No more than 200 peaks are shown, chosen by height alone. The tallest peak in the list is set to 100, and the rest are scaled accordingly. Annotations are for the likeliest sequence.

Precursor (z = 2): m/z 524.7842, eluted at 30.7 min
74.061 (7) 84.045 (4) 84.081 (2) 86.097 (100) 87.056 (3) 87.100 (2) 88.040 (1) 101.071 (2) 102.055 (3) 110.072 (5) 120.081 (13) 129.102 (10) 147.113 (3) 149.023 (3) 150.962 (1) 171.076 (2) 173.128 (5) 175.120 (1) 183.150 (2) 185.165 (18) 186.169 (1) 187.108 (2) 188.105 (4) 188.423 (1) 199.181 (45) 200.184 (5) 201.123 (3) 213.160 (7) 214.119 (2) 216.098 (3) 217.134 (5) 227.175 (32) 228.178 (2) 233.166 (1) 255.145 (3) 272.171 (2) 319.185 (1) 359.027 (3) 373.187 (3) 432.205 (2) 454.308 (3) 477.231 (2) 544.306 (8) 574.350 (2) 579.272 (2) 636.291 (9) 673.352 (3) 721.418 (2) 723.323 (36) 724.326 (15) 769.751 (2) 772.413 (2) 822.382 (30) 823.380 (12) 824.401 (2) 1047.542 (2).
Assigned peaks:
86.097 → immonium L/I
87.100 → immonium L/I iso1
120.081 → immonium F
175.120 → y(1)
185.165 → internal-LV-CO
186.169 → internal-LV-CO iso1
187.108 → internal-VS
199.181 → a(2)
200.184 → a(2) iso1
213.160 → internal-LV
227.175 → b(2)
228.178 → b(2) iso1
255.145 → y(2)-NH3
272.171 → y(2)
432.205 → y(3)
579.272 → y(4)
636.291 → y(5)
723.323 → y(6)
724.326 → y(6) iso1
822.382 → y(7)
823.380 → y(7) iso1
What it could be:
1. LLVSGFC(+57.02)PR (99%)
Modifications: carbamidomethylation on C7 | Elemental formula: C47H77N13O12S | Mass error: +0.3 ppm | Protein: Esterase OVCA2 (OVCA2, Q8WZ82) | Organism: Homo sapiens | Neutral mass: 1047.554 Da

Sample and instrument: Organism(s): Homo sapiens. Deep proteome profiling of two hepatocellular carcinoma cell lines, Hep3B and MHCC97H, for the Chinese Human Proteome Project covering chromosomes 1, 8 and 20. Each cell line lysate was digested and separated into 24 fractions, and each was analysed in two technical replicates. Sample details: run type: fraction series; strain: Hep3B; material: cells; health: hepatocellular carcinoma; method: Q Exactive, data-dependent LC-MS/MS; fraction: fraction 17. Fragmentation method: HCD.